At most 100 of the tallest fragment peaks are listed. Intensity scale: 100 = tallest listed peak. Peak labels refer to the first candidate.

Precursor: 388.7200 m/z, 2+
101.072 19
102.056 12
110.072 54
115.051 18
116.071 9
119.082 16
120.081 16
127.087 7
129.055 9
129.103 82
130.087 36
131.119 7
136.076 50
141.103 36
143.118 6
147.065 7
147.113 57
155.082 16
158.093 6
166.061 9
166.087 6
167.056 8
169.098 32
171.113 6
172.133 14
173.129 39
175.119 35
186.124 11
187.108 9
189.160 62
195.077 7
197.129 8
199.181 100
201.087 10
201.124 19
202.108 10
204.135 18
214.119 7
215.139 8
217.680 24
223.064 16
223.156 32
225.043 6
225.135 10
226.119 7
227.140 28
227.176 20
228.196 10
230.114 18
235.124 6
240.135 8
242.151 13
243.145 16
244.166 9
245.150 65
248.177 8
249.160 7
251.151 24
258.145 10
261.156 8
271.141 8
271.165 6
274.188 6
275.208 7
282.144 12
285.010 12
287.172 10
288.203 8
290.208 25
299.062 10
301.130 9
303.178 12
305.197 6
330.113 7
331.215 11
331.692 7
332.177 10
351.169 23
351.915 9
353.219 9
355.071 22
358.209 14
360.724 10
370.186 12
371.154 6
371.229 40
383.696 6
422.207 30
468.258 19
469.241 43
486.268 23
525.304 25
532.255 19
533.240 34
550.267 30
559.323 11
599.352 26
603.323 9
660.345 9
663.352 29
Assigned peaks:
101.072 → imm(Q)
129.103 → y1-H2O
130.087 → y1-NH3
147.113 → y1
186.124 → y2-H2O
187.108 → y2-NH3
199.181 → a2
204.135 → y2
227.176 → b2
287.172 → y3-CH4SO
332.177 → y6 2+
351.169 → y3
358.209 → y4-CH4SO
422.207 → y4
486.268 → y5-CH4SO
533.240 → y5-NH3
550.267 → y5
599.352 → y6-CH4SO
663.352 → y6
Interpretation: ILQAM[Oxidation]GK - very high, 99%
Modified residues: oxidation on M5
Monoisotopic mass: 775.4262 Da
Error: -1.0 ppm
Bonds covered: 6 of 6
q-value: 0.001
Protein: LIM domain-containing protein ajuba (AJUBA, Q96IF1)
Position in protein: 414-420
Taxon: Homo sapiens
Precursor neutral mass: 775.425 Da
Order not fixed by the main ion series: none

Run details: Species: Homo sapiens. The study develops a data-independent acquisition workflow for antibody-enriched diGly (ubiquitin remnant) peptides and applies it to TNF signaling and the circadian ubiquitinome in human cell lines. Recorded for this sample: strain: U2OS; material: cells; treatment: MG132 (proteasome inhibitor); dose: 10 µM; time: 4 h; medium: DMEM with 10% fetal bovine serum; extract: diGly (K-ε-GG) antibody enrichment; fraction: pool P1. Proteins were subjected to digestion with trypsin. Acquired on Q Exactive with HCD.